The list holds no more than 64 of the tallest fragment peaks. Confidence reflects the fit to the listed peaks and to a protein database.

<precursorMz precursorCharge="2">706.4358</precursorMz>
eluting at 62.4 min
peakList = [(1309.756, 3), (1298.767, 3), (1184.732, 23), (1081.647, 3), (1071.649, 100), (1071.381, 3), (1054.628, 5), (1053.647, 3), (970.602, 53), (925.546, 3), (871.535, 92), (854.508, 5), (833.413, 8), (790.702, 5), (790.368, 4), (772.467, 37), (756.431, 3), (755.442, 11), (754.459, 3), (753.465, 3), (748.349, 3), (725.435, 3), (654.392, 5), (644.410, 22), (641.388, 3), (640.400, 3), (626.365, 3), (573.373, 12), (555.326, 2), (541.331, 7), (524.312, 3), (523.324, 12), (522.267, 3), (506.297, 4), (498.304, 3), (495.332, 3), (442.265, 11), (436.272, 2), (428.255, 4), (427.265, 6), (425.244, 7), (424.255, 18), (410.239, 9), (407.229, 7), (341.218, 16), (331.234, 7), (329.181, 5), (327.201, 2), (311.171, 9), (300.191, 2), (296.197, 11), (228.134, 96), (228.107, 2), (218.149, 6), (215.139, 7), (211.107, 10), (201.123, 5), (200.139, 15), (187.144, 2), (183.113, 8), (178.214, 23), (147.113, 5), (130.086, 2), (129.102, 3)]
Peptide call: LNITVVQAK[GG]LAK
Probability correct: 0.99
Precursor error: +0.8 ppm | Share of listed intensity explained: 83% | Bonds covered: 11 of 11 | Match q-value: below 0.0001 | Protein: Toll-interacting protein (TOLLIP, Q9H0E2) | Protein positions: 55-66 | Precursor neutral mass: 1410.857 Da | Order not shown by the fragments: none
Fragment annotation:
mz,ion
1071.649,y9+
228.134,b2+
871.535,y7+
970.602,y8+
772.467,y6+
1184.732,y10+
644.410,y5+
424.255,b4-H2O+
341.218,b3+
200.139,a2+
523.324,b5-H2O+
573.373,y4+
442.265,b4+
755.442,y6-NH3+
211.107,b2-NH3+
311.171,internal NIT-H2O
541.331,b5+
425.244,b4-NH3+
331.234,y3+
215.139,internal IT
218.149,y2+
427.265,internal AK[GG]L
329.181,internal NIT
1054.628,y9-NH3+
147.113,y1+
854.508,y7-NH3+
201.123,y2-NH3+
498.304,internal AK[GG]LA
1298.767,y11+
640.400,b6+
1053.647,y9-H2O+
524.312,b5-NH3+
129.102,y1-H2O+
436.272,y7++
555.326,internal QAK[GG]L
130.086,y1-NH3+
187.144,internal IT-CO
327.201,internal VVQ
300.191,internal TVV

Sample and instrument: In terms of species, the sample is from Homo sapiens. Conditions of this sample: strain: HEK293T; material: cells; genotype: mysterin ATPase mutant (K2426A/K2775A) overexpression; extract: K-ε-GG ubiquitin remnant peptide enrichment. Protease for the digest: trypsin. The peptide ions were fragmented by HCD; the mass spectrometer was Orbitrap Fusion Lumos.